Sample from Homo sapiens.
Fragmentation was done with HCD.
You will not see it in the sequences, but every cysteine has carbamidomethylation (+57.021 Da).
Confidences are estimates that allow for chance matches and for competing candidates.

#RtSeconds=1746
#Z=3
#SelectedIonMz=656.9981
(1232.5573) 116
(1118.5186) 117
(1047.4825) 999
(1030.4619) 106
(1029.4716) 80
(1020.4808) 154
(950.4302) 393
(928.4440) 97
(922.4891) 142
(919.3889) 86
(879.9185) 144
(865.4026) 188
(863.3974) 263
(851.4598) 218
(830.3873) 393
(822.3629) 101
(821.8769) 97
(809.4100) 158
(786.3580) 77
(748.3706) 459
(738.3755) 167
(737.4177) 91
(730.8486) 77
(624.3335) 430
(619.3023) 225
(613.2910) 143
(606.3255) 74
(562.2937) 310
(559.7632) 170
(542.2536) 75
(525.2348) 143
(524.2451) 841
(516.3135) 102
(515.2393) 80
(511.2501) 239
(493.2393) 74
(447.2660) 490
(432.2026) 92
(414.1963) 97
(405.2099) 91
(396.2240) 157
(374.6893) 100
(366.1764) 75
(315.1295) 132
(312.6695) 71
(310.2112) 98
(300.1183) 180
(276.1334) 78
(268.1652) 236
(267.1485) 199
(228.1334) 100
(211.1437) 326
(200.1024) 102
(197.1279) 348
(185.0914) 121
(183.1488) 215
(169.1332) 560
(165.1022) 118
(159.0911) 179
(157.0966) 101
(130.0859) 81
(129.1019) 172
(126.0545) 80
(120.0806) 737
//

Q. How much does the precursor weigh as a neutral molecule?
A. From (m/z − 1.00728) × 3 we get 1967.972 Da.

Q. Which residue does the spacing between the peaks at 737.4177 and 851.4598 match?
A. The match is asparagine (N): gap 114.0421, residue mass 114.0429.

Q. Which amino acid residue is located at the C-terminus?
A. Lysine (K).

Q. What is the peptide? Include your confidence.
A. {"IPVAQDLNAPSDWDSRGK": "99%"}

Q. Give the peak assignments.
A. 1047.48: y9; 524.25: y9^2; 169.13: int. PV-CO; 447.27: y4; 748.37: y6; 624.33: b6; 830.39: y15^2; 950.43: y8; 197.13: int. PV; 211.14: b2; 562.29: y5; 863.40: y7; 511.25: int. PVAQD; 268.17: int. PVA; 619.30: y17^3; 851.46: b8; 183.15: a2; 300.12: int. PSD; 159.09: Imm-W; 129.10: y1-H2O; 559.76: y10^2; 396.22: int. PVAQ; 879.92: y16^2; 922.49: b9; 315.13: int. AQD; 185.09: int. PS; 1118.52: y10; 1232.56: y11; 1030.46: y9-NH3; 200.10: int. AQ; 157.10: int. PS-CO; 374.69: y6^2; 228.13: int. LN; 310.21: b3; 414.20: int. VAQD; 821.88: y15-NH3^2; 928.44: y17^2; 432.20: y7^2; 737.42: b7; 130.09: y1-NH3; 1029.47: y9-H2O; 515.24: y9-H2O^2; 786.36: y14-NH3^2; 366.18: y6-NH3^2; 606.33: b6-H2O